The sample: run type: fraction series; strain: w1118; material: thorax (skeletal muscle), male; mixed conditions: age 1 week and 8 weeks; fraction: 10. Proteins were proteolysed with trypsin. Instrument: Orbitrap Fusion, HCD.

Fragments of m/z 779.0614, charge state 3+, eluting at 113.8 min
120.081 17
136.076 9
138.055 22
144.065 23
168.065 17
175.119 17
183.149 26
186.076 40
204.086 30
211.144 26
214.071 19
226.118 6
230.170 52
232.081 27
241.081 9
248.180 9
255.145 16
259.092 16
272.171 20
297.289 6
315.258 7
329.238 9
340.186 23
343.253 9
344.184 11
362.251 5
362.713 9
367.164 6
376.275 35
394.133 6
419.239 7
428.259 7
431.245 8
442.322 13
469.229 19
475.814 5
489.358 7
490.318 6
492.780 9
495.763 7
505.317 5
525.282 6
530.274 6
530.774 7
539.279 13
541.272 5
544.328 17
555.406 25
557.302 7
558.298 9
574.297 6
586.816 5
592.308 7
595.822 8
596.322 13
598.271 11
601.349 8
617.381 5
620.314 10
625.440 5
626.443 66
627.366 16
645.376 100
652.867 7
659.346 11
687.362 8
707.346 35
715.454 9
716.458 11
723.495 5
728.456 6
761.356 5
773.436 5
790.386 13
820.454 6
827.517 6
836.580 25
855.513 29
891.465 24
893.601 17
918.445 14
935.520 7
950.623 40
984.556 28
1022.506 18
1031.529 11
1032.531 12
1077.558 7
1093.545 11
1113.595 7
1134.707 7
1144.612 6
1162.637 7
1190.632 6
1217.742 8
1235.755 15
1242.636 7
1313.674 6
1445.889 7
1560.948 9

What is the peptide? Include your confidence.
[+229.1629]-NSLTPLEEEAMLASNSFPR [99%]

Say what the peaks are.
120.081 → immonium F
175.119 → y1
230.170 → whole tag
255.145 → y2-NH3
272.171 → y2
340.186 → internal-PLE
419.239 → y3
431.245 → b2
469.229 → internal-PLEE
544.328 → b3
598.271 → internal-PLEEE
617.381 → a4
620.314 → y5
627.366 → b4-H2O
645.376 → b4
707.346 → y6
761.356 → y7-NH3
827.517 → a6
855.513 → b6
891.465 → y8
984.556 → b7
1022.506 → y9
1093.545 → y10
1113.595 → b8
1242.636 → b9
1313.674 → b10

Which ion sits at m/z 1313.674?
What appears at m/z 1313.674 is b10, namely the first 10 residues (NSLTPLEEEA), charge 1+.